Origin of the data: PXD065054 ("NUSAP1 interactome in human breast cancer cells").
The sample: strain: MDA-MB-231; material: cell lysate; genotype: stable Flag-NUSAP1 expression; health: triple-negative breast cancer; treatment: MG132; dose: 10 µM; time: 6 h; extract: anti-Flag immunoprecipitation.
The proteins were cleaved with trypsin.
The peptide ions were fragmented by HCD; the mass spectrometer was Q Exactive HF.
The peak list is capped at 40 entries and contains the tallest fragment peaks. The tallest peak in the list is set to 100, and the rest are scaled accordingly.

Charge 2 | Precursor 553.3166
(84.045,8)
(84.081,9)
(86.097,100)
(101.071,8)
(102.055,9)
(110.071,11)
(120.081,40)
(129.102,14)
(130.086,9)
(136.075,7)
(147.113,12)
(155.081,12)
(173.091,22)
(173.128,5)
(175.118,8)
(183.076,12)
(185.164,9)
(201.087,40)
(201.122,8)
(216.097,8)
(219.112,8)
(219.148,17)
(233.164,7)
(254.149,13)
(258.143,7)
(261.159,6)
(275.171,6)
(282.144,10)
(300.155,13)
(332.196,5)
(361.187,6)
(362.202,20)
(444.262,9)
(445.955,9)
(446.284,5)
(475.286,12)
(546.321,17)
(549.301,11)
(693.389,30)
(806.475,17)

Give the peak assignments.
147.113 y1, 275.171 y2, 362.202 y3, 475.286 y4, 546.321 y5, 693.389 y6, 806.475 y7, 201.087 b2, 300.155 b3, 129.102 y1-H2O, 130.086 y1-NH3, 258.143 y2-NH3, 183.076 b2-H2O, 282.144 b3-H2O, 102.055 a1, 173.091 a2, 173.128 LS-CO internal, 201.122 LS internal, 216.097 SQ internal, 219.112 FA internal, 233.164 LF-CO internal, 261.159 LF internal, 332.196 LFA internal, 84.045 immonium E-H2O, 84.081 immonium K-NH3, 86.097 immonium L/I, 101.071 immonium Q, 120.081 immonium F

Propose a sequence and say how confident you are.
1. EAVLFALSQK (confident, 99%)

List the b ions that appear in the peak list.
b2 and b3.

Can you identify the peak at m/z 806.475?
The identity of the m/z 806.475 peak is y7: the last 7 residues (LFALSQK), charge 1+.